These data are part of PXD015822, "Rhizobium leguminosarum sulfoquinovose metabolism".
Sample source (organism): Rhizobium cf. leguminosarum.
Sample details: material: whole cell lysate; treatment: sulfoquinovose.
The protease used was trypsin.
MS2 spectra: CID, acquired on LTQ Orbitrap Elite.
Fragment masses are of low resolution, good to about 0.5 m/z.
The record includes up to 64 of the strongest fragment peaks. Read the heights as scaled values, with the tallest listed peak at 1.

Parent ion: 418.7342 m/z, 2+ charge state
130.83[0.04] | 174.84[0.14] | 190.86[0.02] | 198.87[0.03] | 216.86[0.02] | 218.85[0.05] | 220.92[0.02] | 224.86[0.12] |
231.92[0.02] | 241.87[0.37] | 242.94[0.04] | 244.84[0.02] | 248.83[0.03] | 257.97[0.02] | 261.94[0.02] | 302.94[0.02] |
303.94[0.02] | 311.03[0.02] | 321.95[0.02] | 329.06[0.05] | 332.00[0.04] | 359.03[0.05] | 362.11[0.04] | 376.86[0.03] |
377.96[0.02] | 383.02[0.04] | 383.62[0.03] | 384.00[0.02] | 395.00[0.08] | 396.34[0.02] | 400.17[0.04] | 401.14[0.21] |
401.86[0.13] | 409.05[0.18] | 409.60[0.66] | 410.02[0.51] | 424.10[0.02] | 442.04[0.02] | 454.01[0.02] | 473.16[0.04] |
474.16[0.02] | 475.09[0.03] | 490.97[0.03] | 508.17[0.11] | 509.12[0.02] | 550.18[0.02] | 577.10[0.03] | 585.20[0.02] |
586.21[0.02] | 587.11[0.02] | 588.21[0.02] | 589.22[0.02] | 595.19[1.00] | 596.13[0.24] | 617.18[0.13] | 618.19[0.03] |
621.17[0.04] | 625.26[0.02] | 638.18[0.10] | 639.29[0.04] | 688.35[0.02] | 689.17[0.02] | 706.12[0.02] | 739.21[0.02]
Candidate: LQSLYGR
Posterior probability: 65%
Alternative assignments: LQSIYGR, 30%
The sequence fits with Ile and with Leu.
Explained peaks for the first candidate:
y_1 +R	174.84
y_3 +YG	395.00
y_4 +L	508.17
y_5 +S	595.19
y_6^2+ +Q	362.11
b_2 +LQ	241.87
b_3 +S	329.06
b_2-17	224.86
p-18^2+	409.60
y_4 isotope	509.12
y_5 isotope	596.13